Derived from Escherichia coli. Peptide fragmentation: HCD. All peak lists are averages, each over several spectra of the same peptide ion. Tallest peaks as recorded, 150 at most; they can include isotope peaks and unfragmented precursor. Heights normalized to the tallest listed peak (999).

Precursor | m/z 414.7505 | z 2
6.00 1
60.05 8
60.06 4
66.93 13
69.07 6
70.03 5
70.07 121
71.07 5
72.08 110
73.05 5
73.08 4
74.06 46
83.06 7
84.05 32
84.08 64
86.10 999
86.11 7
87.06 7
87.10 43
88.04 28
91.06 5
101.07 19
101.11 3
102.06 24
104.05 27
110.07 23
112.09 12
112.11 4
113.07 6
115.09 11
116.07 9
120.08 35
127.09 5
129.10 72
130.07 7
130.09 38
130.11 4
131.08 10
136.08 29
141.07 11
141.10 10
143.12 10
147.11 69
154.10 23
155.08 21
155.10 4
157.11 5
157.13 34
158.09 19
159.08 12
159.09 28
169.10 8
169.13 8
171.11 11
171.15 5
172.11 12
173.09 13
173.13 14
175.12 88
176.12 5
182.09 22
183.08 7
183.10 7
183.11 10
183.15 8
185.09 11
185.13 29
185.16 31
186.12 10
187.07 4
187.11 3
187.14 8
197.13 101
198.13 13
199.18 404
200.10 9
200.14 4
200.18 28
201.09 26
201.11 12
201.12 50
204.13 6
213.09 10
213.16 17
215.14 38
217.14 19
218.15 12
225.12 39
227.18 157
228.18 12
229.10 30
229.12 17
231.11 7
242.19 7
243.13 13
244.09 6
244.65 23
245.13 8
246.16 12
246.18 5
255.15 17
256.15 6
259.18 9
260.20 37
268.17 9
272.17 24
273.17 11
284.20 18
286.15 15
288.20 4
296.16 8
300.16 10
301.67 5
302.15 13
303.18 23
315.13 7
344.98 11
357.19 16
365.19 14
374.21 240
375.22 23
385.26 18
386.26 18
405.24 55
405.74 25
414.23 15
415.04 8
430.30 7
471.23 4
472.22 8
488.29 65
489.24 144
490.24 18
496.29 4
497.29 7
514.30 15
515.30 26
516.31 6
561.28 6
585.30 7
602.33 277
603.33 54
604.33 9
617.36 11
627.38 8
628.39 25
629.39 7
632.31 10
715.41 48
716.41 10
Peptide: LLLDAGAR
Estimated confidence: 99%
Formula: C36H65N11O11; Matched intensity: 57%; Bond coverage: 7 of 7; Protein's organism: Escherichia coli; Stretches of unproven order: none
Interpreted peaks:
imm. L/I	86.10
imm. L/I iso1	87.10
imm. D	88.04
imm. R-NH3	112.09
y1-H2O	157.11
y1-NH3	158.09
internal-DA-CO	159.08
y1	175.12
y1 iso1	176.12
internal-DA	187.07
a2	199.18
internal-AGA	200.10
a2 iso1	200.18
internal-LD-CO	201.12
b2	227.18
b2 iso1	228.18
internal-LD	229.12
internal-DAG	244.09
y2	246.16
y3-NH3	286.15
internal-LDA	300.16
y6^2	301.67
y3	303.18
internal-DAGA	315.13
y4-NH3	357.19
y4	374.21
y4 iso1	375.22
y5-H2O	471.23
y5-NH3	472.22
y5	489.24
y5 iso1	490.24
y6-NH3	585.30
y6	602.33
y6 iso1	603.33
y6 iso2	604.33
y7	715.41
y7 iso1	716.41